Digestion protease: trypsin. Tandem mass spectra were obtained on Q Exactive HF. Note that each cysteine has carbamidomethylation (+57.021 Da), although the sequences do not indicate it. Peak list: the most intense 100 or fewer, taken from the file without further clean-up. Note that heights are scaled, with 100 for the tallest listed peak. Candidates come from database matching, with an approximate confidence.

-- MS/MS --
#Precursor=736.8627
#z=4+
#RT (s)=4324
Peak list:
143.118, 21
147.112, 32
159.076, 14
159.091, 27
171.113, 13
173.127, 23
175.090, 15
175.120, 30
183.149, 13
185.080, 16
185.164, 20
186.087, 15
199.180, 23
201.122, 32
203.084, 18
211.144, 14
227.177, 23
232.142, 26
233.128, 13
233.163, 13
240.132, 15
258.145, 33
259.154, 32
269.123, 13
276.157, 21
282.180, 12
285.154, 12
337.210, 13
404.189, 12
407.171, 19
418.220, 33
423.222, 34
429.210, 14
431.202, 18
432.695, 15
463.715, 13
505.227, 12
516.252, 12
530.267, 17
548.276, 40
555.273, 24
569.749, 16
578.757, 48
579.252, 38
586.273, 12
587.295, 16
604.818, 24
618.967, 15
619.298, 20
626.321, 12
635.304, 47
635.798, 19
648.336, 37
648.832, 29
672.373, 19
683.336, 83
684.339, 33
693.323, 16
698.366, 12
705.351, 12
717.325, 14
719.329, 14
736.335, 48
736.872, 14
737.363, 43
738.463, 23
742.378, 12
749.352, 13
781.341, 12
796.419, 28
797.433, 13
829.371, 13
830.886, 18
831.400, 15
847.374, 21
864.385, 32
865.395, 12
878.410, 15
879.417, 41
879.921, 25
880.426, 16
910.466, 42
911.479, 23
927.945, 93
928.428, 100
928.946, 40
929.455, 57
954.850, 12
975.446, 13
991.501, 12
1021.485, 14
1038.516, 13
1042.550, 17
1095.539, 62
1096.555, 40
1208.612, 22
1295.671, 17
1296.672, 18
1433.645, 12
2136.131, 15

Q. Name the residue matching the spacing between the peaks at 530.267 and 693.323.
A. A residue mass of 163.063, that of tyrosine (Y), matches the observed gap of 163.056.

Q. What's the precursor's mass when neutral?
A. 2943.422 Da, the result of (m/z minus 1.00728) times 4.

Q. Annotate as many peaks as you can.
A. 147.112 y1 | 175.090 a2 | 203.084 b2 | 258.145 y2-H2O | 276.157 y2 | 285.154 int NGL | 423.222 y3 | 429.210 int PPYA | 431.202 b4 | 530.267 b5 | 618.967 y15^3 | 619.298 y15^3+i | 693.323 b6 | 749.352 y12^2 | 830.886 y13^2 | 847.374 b8-NH3 | 864.385 b8 | 865.395 b8+i | 879.417 y14^2 | 879.921 y14^2+i | 880.426 y14^2+2i | 927.945 y15^2 | 929.455 y7 | 1042.550 y8

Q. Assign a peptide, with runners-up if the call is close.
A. MALDVYNGLLPPYASCHLTELYFEK, probability 99%

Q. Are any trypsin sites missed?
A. No site was missed.